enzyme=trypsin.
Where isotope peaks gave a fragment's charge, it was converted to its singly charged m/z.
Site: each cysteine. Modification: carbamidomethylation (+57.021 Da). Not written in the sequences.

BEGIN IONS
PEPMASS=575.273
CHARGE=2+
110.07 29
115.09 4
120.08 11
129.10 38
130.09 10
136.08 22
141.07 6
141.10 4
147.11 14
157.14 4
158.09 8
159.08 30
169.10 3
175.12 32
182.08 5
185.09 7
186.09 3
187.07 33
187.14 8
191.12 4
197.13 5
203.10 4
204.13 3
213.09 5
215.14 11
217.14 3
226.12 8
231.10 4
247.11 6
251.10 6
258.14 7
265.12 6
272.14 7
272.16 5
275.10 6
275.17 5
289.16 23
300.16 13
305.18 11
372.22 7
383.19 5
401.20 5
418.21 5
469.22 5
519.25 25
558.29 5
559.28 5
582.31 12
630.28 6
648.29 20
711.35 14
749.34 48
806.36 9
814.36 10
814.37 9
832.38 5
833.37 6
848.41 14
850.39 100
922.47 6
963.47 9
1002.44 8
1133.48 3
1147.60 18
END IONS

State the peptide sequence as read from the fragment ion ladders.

From precursor m/z 575.273 and charge 2+, the neutral mass comes to 1148.531 Da.

y fragments, read from the C-terminus, starting with one water and one proton (19.018):
y1 175.12: +156.10 = R
y2 289.16: +114.04 = N
y3 418.21: +129.05 = E
y4 519.25: +101.04 = T
y5 648.29: +129.04 = E
y6 749.34: +101.05 = T
y7 850.39: +101.05 = T
y8 963.47: +113.08 = L/I
The whole peptide (MH+) lies 186.07 above the last y ion, matching a gap that may be W, or A + D, or E + G (this step gives no order)

The b ladder begins at 1.007 (a proton) and is read from the N-terminus:
b 187.07: +186.06 = a gap that may be W, or A + D, or E + G (this step gives no order)
b 300.16: +113.09 = L/I
b 401.20: +101.04 = T

Putting the steps together: (186.06 Da)LTTETENR. This is not a full sequence. L stands for leucine or isoleucine, which have the same mass.

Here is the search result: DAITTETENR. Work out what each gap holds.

186.06 Da is DA, whose residues add up to 186.064.
Total: 1148.531 Da calculated, 1148.531 Da from the precursor.

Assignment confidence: 99%
Assigned peaks: y1 at 175.12 | y2 at 289.16 | y3 at 418.21 | y4 at 519.25 | y5 at 648.29 | y6 at 749.34 | y7 at 850.39 | y8 at 963.47 | b2 at 187.07 | b3 at 300.16 | b4 at 401.20 | y1-NH3 at 158.09 | y2-NH3 at 272.14 | y5-H2O at 630.28 | y7-H2O at 832.38 | y7-NH3 at 833.37 | b4-H2O at 383.19 | a2 at 159.08 | a3 at 272.16 | internal TT-H2O at 185.09 | internal IT-CO at 187.14 | internal IT-H2O at 197.13 | internal TT at 203.10 | internal TE-H2O at 213.09 | internal IT at 215.14 | internal TE at 231.10